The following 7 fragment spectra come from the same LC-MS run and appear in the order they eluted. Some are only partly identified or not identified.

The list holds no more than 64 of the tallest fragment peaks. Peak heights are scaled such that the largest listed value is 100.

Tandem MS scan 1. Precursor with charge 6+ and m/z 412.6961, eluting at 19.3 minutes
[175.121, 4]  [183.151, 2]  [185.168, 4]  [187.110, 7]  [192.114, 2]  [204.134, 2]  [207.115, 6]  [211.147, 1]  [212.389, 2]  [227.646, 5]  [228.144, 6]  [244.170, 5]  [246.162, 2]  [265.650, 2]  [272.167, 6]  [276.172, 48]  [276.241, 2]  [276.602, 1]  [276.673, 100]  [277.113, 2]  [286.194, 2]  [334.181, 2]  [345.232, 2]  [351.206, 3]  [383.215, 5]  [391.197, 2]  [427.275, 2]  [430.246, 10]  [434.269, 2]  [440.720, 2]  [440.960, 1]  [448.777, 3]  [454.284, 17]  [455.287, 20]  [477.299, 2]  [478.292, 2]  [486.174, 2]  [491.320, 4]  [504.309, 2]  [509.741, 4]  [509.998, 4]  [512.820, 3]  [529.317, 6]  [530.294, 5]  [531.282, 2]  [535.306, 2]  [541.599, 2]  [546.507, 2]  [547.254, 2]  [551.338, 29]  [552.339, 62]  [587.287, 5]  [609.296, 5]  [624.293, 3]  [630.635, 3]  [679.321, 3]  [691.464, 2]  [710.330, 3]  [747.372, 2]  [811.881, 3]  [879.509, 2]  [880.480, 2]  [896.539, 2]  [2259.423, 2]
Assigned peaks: 175.12 y1 | 246.16 y2 | 383.22 y3 | 192.11 y3²⁺ | 530.29 y4 | 265.65 y4²⁺ | 334.18 y5²⁺ | 391.20 y6²⁺ | 747.37 y12²⁺ | 811.88 y13²⁺ | 541.60 y13³⁺ | 587.29 y14³⁺ | 679.32 y16³⁺
Peptide candidates:
* SGGSFFEHEGRPLC[+57.0215]ENHFHAR, probability 0.90
Share of listed intensity explained: 9%

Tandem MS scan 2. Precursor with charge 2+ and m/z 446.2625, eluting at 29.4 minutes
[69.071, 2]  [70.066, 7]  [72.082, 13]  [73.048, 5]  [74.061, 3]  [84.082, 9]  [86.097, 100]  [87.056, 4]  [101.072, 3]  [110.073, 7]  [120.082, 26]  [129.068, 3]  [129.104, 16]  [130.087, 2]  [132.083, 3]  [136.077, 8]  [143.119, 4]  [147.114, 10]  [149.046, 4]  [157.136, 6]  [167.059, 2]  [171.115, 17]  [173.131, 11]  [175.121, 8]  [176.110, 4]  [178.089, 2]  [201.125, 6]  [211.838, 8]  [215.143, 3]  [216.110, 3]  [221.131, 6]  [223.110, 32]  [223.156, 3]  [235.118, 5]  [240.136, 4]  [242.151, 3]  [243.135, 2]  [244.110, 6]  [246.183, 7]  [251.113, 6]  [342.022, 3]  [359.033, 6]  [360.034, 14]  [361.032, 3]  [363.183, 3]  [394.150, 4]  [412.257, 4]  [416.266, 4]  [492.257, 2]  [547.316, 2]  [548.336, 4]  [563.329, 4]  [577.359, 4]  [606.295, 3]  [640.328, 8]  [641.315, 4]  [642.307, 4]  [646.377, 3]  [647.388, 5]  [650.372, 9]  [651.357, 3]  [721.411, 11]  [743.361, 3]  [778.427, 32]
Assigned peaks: 175.12 y1 | 416.27 y3 | 563.33 y4 | 650.37 y5 | 721.41 y6 | 778.43 y7 | 171.12 b2 | 242.15 b3 | 143.12 a2 | 129.07 int GA | 86.10 imm(L/I) | 101.07 imm(Q) | 120.08 imm(F)
Peptide candidates:
* IGASFLQR, probability 0.99
Share of listed intensity explained: 43%

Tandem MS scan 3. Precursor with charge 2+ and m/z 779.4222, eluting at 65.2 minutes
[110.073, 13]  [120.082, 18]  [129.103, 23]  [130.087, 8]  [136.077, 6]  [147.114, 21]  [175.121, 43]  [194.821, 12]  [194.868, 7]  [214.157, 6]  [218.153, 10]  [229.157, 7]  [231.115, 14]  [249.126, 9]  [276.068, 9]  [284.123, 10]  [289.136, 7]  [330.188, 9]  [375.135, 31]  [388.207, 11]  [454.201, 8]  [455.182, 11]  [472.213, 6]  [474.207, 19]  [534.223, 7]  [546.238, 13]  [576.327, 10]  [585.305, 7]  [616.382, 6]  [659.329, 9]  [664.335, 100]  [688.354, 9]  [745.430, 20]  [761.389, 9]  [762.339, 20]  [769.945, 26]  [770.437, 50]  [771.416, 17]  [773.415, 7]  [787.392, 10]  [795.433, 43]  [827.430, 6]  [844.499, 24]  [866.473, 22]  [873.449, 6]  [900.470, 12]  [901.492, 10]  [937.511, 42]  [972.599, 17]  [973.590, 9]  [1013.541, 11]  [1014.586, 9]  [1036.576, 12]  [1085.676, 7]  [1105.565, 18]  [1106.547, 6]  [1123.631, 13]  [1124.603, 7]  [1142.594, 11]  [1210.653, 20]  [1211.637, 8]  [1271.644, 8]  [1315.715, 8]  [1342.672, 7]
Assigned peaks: 175.12 y1 | 795.43 y6 | 866.47 y7 | 937.51 y8 | 1036.58 y9 | 1210.65 y11 | 249.13 b2 | 231.12 b2-H2O | 330.19 b3-H2O | 110.07 imm(H) | 120.08 imm(F)
Peptide candidates:
* FTVSSVAAPSWLHR, probability 0.99
Share of listed intensity explained: 25%

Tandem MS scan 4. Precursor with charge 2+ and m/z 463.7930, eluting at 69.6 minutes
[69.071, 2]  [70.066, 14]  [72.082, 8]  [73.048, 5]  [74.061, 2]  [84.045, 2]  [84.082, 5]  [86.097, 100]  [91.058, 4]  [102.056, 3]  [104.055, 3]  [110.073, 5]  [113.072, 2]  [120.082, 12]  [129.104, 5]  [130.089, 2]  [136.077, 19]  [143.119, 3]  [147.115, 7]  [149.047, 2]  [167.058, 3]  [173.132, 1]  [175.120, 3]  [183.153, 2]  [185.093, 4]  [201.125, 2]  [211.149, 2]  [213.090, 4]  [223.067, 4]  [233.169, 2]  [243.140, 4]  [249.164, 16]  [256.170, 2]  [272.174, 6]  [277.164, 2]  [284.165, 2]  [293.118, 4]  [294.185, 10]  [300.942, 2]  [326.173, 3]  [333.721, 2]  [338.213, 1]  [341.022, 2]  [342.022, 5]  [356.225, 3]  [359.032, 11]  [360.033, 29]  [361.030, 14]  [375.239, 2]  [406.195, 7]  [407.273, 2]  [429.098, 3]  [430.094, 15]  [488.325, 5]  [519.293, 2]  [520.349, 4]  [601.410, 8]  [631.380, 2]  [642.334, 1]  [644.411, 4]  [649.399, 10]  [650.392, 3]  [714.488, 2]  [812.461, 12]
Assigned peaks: 175.12 y1 | 375.24 y3 | 488.33 y4 | 601.41 y5 | 714.49 y6 | 213.09 b2 | 326.17 b3 | 185.09 a2 | 70.07 imm(P) | 86.10 imm(L/I)
Peptide candidates:
* DPILISLR, probability 0.35
* DPLILLSR, probability 0.25
The evidence is split between these peptides.

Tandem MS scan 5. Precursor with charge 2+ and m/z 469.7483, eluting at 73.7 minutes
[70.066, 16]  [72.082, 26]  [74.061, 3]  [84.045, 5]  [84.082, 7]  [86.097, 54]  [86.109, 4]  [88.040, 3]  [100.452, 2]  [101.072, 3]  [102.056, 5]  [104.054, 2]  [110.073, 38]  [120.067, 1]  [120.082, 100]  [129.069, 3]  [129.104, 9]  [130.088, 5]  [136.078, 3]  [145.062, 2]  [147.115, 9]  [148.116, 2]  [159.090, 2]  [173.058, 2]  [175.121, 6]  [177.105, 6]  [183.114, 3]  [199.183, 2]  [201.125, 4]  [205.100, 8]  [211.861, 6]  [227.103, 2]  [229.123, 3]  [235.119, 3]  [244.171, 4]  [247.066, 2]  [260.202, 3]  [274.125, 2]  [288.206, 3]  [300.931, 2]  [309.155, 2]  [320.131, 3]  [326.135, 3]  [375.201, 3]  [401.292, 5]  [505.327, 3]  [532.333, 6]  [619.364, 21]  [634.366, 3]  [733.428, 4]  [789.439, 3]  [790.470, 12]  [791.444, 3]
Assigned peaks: 175.12 y1 | 288.21 y2 | 401.29 y3 | 532.33 y4 | 619.36 y5 | 173.06 b2 | 320.13 b3 | 88.04 a1 | 145.06 a2 | 177.11 int GF-CO | 205.10 int GF | 86.10 imm(L/I) | 104.05 imm(M) | 120.08 imm(F)
Peptide candidates:
* DGFSMLLR, probability 0.90
Share of listed intensity explained: 51%

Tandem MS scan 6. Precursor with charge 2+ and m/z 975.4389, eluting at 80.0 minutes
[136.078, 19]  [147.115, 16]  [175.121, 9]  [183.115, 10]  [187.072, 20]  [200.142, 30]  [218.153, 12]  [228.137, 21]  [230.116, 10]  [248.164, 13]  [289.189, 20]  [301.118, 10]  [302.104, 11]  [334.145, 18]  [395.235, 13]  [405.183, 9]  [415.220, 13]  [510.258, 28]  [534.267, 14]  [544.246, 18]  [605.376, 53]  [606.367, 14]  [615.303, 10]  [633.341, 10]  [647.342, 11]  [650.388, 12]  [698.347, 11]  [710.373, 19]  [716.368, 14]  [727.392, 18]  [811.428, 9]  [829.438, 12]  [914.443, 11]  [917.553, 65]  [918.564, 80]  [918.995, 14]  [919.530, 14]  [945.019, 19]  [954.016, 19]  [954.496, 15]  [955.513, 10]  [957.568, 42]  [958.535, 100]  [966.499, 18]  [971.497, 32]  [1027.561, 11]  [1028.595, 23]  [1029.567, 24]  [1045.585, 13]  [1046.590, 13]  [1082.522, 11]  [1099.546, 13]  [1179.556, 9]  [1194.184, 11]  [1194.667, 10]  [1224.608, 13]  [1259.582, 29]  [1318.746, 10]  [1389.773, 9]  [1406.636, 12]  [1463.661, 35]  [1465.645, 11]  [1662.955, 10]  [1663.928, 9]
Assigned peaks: 147.12 y1 | 248.16 y2 | 395.24 y3 | 510.26 y4 | 710.37 y6 | 971.50 y9 | 1099.55 y10 | 1259.58 y11 | 1406.64 y12 | 1463.66 y13 | 187.07 b2 | 1082.52 y10-NH3
Peptide candidates:
* DADGQGFC[+57.0215]QGGFSIDFTK, probability 0.99
Share of listed intensity explained: 20%

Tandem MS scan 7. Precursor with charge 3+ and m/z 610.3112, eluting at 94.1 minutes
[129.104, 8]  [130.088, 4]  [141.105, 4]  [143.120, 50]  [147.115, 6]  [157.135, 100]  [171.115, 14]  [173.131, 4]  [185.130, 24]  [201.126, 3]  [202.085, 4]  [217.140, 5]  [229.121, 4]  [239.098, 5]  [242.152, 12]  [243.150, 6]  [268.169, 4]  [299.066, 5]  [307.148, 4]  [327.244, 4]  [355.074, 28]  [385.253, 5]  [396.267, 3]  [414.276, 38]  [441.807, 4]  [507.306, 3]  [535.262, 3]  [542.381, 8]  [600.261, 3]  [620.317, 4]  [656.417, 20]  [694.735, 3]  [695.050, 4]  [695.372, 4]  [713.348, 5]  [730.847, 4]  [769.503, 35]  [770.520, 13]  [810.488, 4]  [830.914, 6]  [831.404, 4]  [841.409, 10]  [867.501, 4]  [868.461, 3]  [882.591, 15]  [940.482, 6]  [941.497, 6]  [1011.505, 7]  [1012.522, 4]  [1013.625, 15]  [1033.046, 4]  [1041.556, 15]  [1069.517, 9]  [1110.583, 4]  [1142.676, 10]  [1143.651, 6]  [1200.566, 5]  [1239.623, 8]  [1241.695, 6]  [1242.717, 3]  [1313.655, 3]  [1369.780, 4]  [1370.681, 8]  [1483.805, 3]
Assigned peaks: 147.12 y1 | 307.15 y2 | 730.85 y12²⁺ | 830.91 y14²⁺ | 130.09 y1-NH3 | 1313.66 y11-H2O | 141.11 a2
Peptide candidates:
* APSIEDIC[+57.0215]HVLSTVC[+57.0215]K, probability 0.45

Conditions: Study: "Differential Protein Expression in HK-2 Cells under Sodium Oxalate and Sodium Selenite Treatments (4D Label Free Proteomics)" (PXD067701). Derived from Homo sapiens. Peptides were generated by digestion with trypsin. Instrument: Q Exactive; fragmentation: HCD.